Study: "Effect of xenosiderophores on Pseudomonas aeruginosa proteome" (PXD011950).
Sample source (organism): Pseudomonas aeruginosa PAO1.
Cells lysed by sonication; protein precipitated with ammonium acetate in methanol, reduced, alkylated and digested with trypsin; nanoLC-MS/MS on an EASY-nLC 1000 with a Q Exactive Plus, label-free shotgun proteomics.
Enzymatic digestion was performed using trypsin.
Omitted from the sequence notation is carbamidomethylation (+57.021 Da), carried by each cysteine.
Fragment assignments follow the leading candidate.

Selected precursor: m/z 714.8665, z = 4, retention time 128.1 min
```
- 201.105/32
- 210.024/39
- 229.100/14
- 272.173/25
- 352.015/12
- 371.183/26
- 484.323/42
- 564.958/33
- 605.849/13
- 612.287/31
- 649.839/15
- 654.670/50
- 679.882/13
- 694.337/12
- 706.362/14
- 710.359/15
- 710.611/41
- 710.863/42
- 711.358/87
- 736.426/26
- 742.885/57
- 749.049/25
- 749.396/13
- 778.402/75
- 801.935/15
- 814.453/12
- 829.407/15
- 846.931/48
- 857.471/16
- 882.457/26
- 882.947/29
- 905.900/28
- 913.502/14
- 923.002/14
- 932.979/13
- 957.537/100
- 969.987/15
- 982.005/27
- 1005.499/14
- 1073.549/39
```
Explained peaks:
| m/z | ion |
|---|---|
| 272.173 | y2 |
| 484.323 | y4 |
| 829.407 | y7 |
| 742.885 | y13(2+) |
| 778.402 | y14(2+) |
| 846.931 | y15(2+) |
| 564.958 | y15(3+) |
| 882.457 | y16(2+) |
| 932.979 | y17(2+) |
| 654.670 | y18(3+) |
| 1073.549 | y20(2+) |
| 749.049 | y21(3+) |
| 612.287 | b6 |
| 711.358 | b7 |
| 694.337 | b7-NH3 |
| 1005.499 | b20-H2O(2+) |
| 710.359 | precursor-H2O(4+) |
| 710.611 | precursor-NH3(4+) |
| 710.863 | precursor-NH3(4+) isotope |
Assignment: FGGHNVVPSPTAHAGLESLRDDDLVPR - 90%
Modified residues: none
Elemental formula: C124H194N38O40
Mass error: +1.9 ppm
Intensity explained: 59%
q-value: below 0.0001
Protein match: Probable aminotransferase (PA2531, Q9I0V2)
Order not fixed by the main ion series: F1-V6, P8-S9, G15-R20, L24-V25, P26-R27